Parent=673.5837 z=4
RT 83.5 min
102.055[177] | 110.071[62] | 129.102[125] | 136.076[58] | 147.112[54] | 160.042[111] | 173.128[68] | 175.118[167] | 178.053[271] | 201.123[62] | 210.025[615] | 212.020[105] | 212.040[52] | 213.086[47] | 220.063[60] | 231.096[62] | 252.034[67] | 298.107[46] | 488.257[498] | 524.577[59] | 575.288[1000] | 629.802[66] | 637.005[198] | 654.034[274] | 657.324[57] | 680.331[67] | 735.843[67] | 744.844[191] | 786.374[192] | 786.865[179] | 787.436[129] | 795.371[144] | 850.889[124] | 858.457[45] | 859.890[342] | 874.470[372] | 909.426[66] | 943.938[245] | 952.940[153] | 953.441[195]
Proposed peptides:
1. KRQEVSGTEQDTETEVSLVSGQQR: high, 90%
Theoretical neutral mass: 2690.3107 Da | Mass error: -1.9 ppm | Share of listed intensity explained: 63% | Bond coverage: 10 of 23 | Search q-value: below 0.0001 | Protein match: Ankyrin-1 (Ank1, Q02357) | Protein positions: 1644-1667 | Species: Mus musculus | Measured neutral mass: 2690.306 Da | Order not shown by the fragments: K1-D11, L18-V19, G21-Q23
Peak identities:
102.055: imm E
173.128: internal SL-CO
175.118: y1
201.123: internal SL
213.086: internal TE-H2O
231.096: internal TE
488.257: y4
575.288: y5
629.802: b11^2+
657.324: y6-NH3
680.331: b12^2+
735.843: b13-H2O^2+
744.844: b13^2+
787.436: y7
795.371: b14^2+
850.889: b15-H2O^2+
859.890: b15^2+
874.470: y8
909.426: b16^2+
943.938: b17-H2O^2+
952.940: b17^2+
953.441: b17^2+ iso1

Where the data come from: The study's record names Homo sapiens and Mus musculus. Recorded for this sample: material: heart; time: adult (90 days); extract: mitochondria-enriched protein extract. Cleavage enzyme: trypsin. Acquisition was done on Q Exactive.